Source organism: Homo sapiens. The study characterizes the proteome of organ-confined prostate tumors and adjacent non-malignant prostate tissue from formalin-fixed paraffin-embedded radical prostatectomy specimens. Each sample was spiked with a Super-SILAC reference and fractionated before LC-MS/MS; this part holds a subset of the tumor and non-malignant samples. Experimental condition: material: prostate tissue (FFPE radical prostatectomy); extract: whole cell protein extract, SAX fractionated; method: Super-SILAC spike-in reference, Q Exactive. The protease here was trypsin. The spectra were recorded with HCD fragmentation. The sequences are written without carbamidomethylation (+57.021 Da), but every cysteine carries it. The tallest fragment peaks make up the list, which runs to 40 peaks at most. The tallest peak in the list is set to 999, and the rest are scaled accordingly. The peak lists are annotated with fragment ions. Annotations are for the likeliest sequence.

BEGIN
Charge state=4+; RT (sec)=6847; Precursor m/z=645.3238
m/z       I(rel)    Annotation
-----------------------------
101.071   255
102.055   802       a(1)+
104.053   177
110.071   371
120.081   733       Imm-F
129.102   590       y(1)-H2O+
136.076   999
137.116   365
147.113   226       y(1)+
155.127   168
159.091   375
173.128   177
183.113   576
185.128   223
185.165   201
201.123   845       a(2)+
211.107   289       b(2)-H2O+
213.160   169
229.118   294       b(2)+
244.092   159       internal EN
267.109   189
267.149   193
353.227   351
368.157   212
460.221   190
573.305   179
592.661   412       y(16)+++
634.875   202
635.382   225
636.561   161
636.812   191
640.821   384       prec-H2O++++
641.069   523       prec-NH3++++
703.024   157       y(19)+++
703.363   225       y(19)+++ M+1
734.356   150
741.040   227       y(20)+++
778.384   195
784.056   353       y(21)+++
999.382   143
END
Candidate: EVENSEDPKFREAVKAASDELSK - 0.60
Measured neutral mass: 2577.266 Da